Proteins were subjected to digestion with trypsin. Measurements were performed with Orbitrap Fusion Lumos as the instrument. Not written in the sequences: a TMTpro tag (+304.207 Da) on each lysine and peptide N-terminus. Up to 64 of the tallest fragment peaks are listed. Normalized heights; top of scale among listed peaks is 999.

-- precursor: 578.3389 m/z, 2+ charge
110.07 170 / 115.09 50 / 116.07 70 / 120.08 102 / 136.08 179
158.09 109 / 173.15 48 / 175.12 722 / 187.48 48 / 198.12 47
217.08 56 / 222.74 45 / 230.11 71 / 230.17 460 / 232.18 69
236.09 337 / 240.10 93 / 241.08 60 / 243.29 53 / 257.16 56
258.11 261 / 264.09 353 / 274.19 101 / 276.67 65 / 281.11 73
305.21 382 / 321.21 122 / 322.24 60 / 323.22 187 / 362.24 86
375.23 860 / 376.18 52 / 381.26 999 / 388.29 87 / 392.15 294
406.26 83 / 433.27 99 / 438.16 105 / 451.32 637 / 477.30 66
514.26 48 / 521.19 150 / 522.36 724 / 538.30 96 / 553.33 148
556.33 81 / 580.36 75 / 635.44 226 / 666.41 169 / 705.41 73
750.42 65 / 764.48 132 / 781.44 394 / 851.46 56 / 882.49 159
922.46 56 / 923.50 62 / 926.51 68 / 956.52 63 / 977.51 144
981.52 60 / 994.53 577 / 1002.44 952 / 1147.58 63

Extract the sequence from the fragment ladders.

In neutral form, the 2+ precursor at m/z 578.3389 has a mass of 1154.663 Da.

Series: y; read from: C-terminus; start: water plus a proton (19.018):
y1 175.12: +156.10 = R
y2 274.19: +99.07 = V
y3 375.23: +101.04 = T
y? 750.42: +375.19 = a stretch of undetermined residues
How far from the last y ion to MH+? 405.25 = T with the terminal +304.21

The b ladder begins at 1.007 (a proton) and is read from the N-terminus:
b1 406.26: +405.25 = T with the terminal +304.21
b2 553.33: +147.07 = F
b3 666.41: +113.08 = L/I
b4 781.44: +115.03 = D
b5 882.49: +101.05 = T
Step from the final b ion to the whole peptide (MH+ - H2O): 255.17 = a mass that would fit R + V

Matched peptide: TFIDTVR. Calculated mass: 1154.662 Da. Telling L from I takes more than these masses.

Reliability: near certain
Explained peaks:
m/z 120.08: immonium F
m/z 158.09: y1-17
m/z 175.12: y1
m/z 257.16: y2-17
m/z 274.19: y2
m/z 305.21: whole tag
m/z 375.23: y3
m/z 376.18: int FID
m/z 406.26: b1
m/z 553.33: b2
m/z 666.41: b3
m/z 750.42: y6
m/z 781.44: b4
m/z 882.49: b5